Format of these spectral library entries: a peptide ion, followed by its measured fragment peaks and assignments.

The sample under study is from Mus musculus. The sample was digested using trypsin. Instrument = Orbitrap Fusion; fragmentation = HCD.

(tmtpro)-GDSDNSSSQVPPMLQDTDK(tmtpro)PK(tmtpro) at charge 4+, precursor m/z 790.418
940.040 = 100 y11^2+i
939.539 = 79 y11^2
626.695 = 52 y11^3
679.323 = 33 b4
431.698 = 29
548.374 = 28 y2
793.367 = 26 b5
880.398 = 25 b6
451.321 = 24 y1
891.014 = 21 y10^2
440.703 = 19
1182.522 = 19 b9
173.494 = 16
173.504 = 15
598.881 = 14 y5^2
1419.728 = 14
490.842 = 13 y3^2
475.213 = 12
477.264 = 12 b2
1058.511 = 12
776.965 = 12 y8^2
898.401 = 11
564.295 = 11 b3
305.215 = 11 tag ion
862.388 = 10 b6-18
397.186 = 10
216.098 = 10 int. SQ
1054.462 = 10 b8
861.978 = 10
1282.595 = 10 b10+i
1424.740 = 10
1036.453 = 10 b8-18
230.170 = 10
980.677 = 10 y3
967.425 = 10 b7
388.290 = 9
509.726 = 9
466.209 = 8
682.325 = 8 int. PPMLQD
1281.594 = 8 b10
1423.755 = 8
326.154 = 8 int. PPM
457.698 = 7
518.731 = 7
656.394 = 7 y6^2
101.071 = 7 imm. Q
229.101 = 7 int. PM
1164.510 = 7 b9-18
439.237 = 7 int. PPML
641.297 = 7
1330.708 = 7
949.424 = 7 b7-18
626.360 = 7
1418.726 = 7
426.706 = 6
420.242 = 6
931.532 = 6
501.215 = 6
157.061 = 6
720.925 = 6
567.298 = 6 int. PPMLQ
594.344 = 5 y10^3
461.711 = 5
411.243 = 5
Reliability: near certain

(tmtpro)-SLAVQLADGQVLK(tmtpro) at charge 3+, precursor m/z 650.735
576.369 = 100 b3
564.406 = 92 y2
803.496 = 80 b5
675.438 = 65 b4
451.321 = 62 y1
338.222 = 37
173.501 = 31
663.474 = 27 y3
402.252 = 24
458.794 = 19
916.580 = 17 b6
505.332 = 14 b2
101.071 = 11 imm. Q
563.402 = 10
548.374 = 9 a3
1102.644 = 9 b8
228.134 = 9 int. VQ
848.553 = 9 y5
705.411 = 8
136.076 = 8
963.582 = 8 y6
575.367 = 8
392.248 = 8 b1
802.494 = 8
346.735 = 7
618.382 = 7
186.087 = 7 int. GQ
987.615 = 7 b7
301.115 = 6 int. DGQ
775.502 = 5 a5
647.441 = 5 a4
288.688 = 5
450.320 = 5
305.215 = 5 tag ion
674.436 = 5
387.263 = 5
300.155 = 5 int. LAD
230.171 = 5
882.438 = 5
687.397 = 5
187.071 = 5 int. AD
243.109 = 5
283.103 = 5
120.081 = 4
692.462 = 4
485.235 = 4
242.150 = 4 int. QL
388.289 = 4
190.082 = 4
197.128 = 4
774.507 = 4 y4-17
791.532 = 4 y4
1034.622 = 4 y7
173.492 = 3
783.377 = 3
494.313 = 3
1048.588 = 3
261.120 = 3
450.282 = 3
214.156 = 3 int. QL-28
1165.862 = 3
185.128 = 3 int. LA
790.370 = 3
173.056 = 3 int. DG
Reliability: near certain

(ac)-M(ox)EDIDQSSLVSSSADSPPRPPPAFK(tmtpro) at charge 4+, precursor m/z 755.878
173.501 = 100
451.322 = 88 y1
190.054 = 74 b1
418.301 = 62
699.418 = 56 y10^2
695.445 = 50
655.901 = 39 y9^2
724.427 = 38
564.407 = 38
923.497 = 33 y15^2+i
922.999 = 26 y15^2
968.459 = 25
598.391 = 23 y2
576.773 = 20
998.550 = 20
749.488 = 20
434.124 = 20 b3
722.386 = 19
1025.479 = 18
628.439 = 18
973.033 = 18 y16^2+i
232.141 = 18
244.094 = 17
327.131 = 17
792.449 = 17 y12^2
782.476 = 16
879.987 = 16 y14^2+i
201.124 = 15
818.472 = 15
960.588 = 15 y6
1152.536 = 14
312.156 = 13
1024.474 = 13
217.082 = 12
835.963 = 12 y13^2
348.225 = 12
305.215 = 12 tag ion
728.503 = 12
547.208 = 12 b4
866.403 = 12
562.356 = 12
972.534 = 11 y16^2
1055.047 = 11
567.767 = 11
270.145 = 11
230.171 = 11
635.444 = 11
968.982 = 11
173.129 = 11
853.427 = 10
104.053 = 10 imm. M
316.151 = 10
136.076 = 10
282.110 = 10
645.465 = 10
120.081 = 9 imm. F
185.093 = 9
391.742 = 9
352.690 = 9
213.088 = 8
377.113 = 8
476.609 = 8
531.253 = 8
879.485 = 8 y14^2
Reliability: very likely
Competing matches: (ac)-M(ox)EDIDQSSLVSSSADSPPRPPAPFK(tmtpro) (long shot)

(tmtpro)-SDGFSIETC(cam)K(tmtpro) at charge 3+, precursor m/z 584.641
451.322 = 100 y1
798.398 = 81 b5
780.388 = 73 b5-18
149.562 = 54
654.898 = 50
686.897 = 43
711.365 = 40 b4
611.351 = 36 y2
120.081 = 36 imm. F
305.215 = 35 tag ion
555.366 = 35
149.572 = 35
564.298 = 34 b3
712.400 = 34 y3
796.465 = 33
686.395 = 33
306.180 = 31 y2^2
654.397 = 28
149.582 = 24
149.551 = 23
589.366 = 21
173.498 = 20
136.076 = 20
798.974 = 19
149.541 = 17
469.323 = 17
232.141 = 16
175.119 = 16
388.290 = 14
110.072 = 14
507.276 = 14 b2
770.401 = 14 a5
182.081 = 13
683.368 = 13 a4
823.436 = 13 y4-18
102.055 = 12 imm. E
841.447 = 12 y4
520.347 = 12
233.181 = 12
230.171 = 12
149.590 = 11
519.848 = 10
505.851 = 10
614.391 = 9
281.151 = 9
1427.799 = 9
1582.493 = 9
1211.644 = 9
957.117 = 9
185.093 = 9
702.447 = 8
997.345 = 8
357.484 = 8
797.974 = 8
323.229 = 8
476.282 = 8
149.533 = 7
149.600 = 7
1438.260 = 7
304.162 = 7
149.619 = 7
234.092 = 7
173.129 = 7
769.066 = 7
Reliability: near certain

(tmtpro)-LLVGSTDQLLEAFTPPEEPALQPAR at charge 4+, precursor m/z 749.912
173.501 = 100
602.824 = 75 y11^2
752.446 = 53 y7
1204.641 = 37 y11
451.324 = 36
531.386 = 33 b2
1107.587 = 32 y10
616.369 = 28
630.457 = 28 b3
1118.644 = 20 b8
687.478 = 20 b4
120.081 = 19 imm. F
429.278 = 18
418.302 = 16 b1
522.360 = 13
881.489 = 13 y8
1010.526 = 13 y9
343.211 = 12 y3
453.201 = 12 int. PPEE
173.492 = 12
1205.629 = 12
845.512 = 12
990.585 = 11 b7
471.271 = 11 y4
243.136 = 10 int. LE
324.157 = 10 int. PPE
376.724 = 10 y7^2
541.813 = 10
476.854 = 9
774.508 = 9 b5
859.527 = 8
474.246 = 8
1230.545 = 8
476.813 = 8
227.104 = 8 int. PE
564.407 = 7
742.675 = 7
495.796 = 7
649.386 = 7
476.896 = 7
387.760 = 7
171.114 = 7 int. TP-28
476.935 = 6
1386.587 = 6
625.968 = 6
559.829 = 6
244.094 = 6 int. DQ
880.567 = 6
199.109 = 6 int. TP
1901.520 = 6
703.845 = 6
169.097 = 6 int. PA
249.125 = 6 int. FT
360.753 = 5
245.794 = 5
182.114 = 5
164.588 = 5
176.826 = 4
164.623 = 4
171.882 = 4
170.050 = 4
144.651 = 4
101.071 = 3 imm. Q
102.056 = 3 imm. E
Reliability: near certain

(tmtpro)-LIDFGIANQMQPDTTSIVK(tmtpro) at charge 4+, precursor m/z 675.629
850.503 = 100 b5
451.323 = 88 y1
550.391 = 85 y2
646.413 = 48 b3
173.501 = 40
120.081 = 27 imm. F
963.588 = 24 b6
418.301 = 16 b1
1034.626 = 15 b7
793.481 = 15 b4
663.476 = 13 y3
243.109 = 13 int. NQ
213.087 = 11 int. PD
425.756 = 11
638.867 = 11
531.385 = 9 b2
314.136 = 9 int. PDT
750.509 = 9 y4
296.125 = 8 int. PDT-18
305.216 = 7 tag ion
935.591 = 7 a6
173.129 = 7 int. SI-28
777.397 = 7
890.483 = 7
379.163 = 7
484.205 = 6
1164.684 = 6 y8
390.306 = 6 a1
1148.673 = 6 b8
173.492 = 6
1276.722 = 6 b9
101.071 = 5 imm. Q
482.298 = 5
704.384 = 5
374.151 = 5 int. NQM
1535.830 = 5 b11
186.088 = 5 int. AN
226.083 = 5
185.093 = 5 int. PD-28
431.158 = 5
397.174 = 5
136.076 = 5
230.171 = 4
850.409 = 4
260.107 = 4 int. QM
275.699 = 4 y2^2
284.162 = 4
630.857 = 4
229.119 = 4 int. ID
477.257 = 4
201.123 = 3 int. SI
297.119 = 3
388.290 = 3
1537.823 = 3
282.109 = 3
720.882 = 3
765.483 = 3 a4
508.342 = 3
695.872 = 3
549.387 = 3
104.053 = 3 imm. M
527.309 = 3
243.080 = 3
552.368 = 3
Reliability: near certain